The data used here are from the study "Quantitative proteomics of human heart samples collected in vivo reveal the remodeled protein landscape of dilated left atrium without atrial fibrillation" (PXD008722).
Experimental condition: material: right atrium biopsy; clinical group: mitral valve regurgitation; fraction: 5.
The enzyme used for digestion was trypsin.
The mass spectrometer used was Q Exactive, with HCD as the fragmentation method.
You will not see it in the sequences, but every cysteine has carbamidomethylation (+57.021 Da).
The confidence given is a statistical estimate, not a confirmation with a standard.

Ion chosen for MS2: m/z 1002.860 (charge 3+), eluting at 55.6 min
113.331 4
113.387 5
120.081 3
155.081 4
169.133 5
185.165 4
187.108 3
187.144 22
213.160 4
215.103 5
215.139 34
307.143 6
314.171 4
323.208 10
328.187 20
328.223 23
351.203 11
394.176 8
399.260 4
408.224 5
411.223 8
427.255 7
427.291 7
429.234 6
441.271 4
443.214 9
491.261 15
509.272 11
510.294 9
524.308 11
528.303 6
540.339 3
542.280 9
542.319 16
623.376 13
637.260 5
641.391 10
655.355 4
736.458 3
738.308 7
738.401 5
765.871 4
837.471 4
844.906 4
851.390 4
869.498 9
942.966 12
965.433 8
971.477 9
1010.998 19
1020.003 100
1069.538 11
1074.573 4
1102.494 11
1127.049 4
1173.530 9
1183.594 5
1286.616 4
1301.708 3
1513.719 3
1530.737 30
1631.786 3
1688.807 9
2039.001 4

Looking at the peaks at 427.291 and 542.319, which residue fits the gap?
Delta = 115.028; match: aspartate (D) (residue mass 115.027).

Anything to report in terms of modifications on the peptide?
Nope.

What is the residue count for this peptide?
28 residues in total.

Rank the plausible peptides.
1) TIIVDVLDVPGPVGTPFLAHNLTNESCK, 99%

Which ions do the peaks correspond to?
imm F 120.081; int. PG 155.081; int. IV-CO 185.165; int. VD-CO 187.108; a2 187.144; int. IV 213.160; int. VD 215.103; b2 215.139; y2 307.143; int. VDV 314.171; int. IVD 328.187; b3 328.223; int. VPGP 351.203; y3 394.176; int. PGPVG 408.224; int. IVDV 427.255; b4 427.291; int. IIVD 441.271; int. DVLD 443.214; int. PGPVGT 509.272; b5-H2O 524.308; b5 542.319; b6-H2O 623.376; y5 637.260; b6 641.391; b7-H2O 736.458; y6 738.308; y13++ 765.871; y15++ 844.906; y7 851.390; b8 869.498; y17++ 942.966; y8 965.433; y18++ 971.477; y19-H2O++ 1010.998; y19++ 1020.003; y20++ 1069.538; y9 1102.494; y21++ 1127.049; y10 1173.530; y22++ 1183.594; y11 1286.616; y13-NH3 1513.719; y13 1530.737; y14 1631.786; y15 1688.807; y19 2039.001

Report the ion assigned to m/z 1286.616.
m/z: 1286.616 | Ion: y11 | Description: the last 11 residues (LAHNLTNESCK), charge 1+

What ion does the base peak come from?
Identity of m/z 1020.003: y19++ - the last 19 residues (PGPVGTPFLAHNLTNESCK), charge 2+.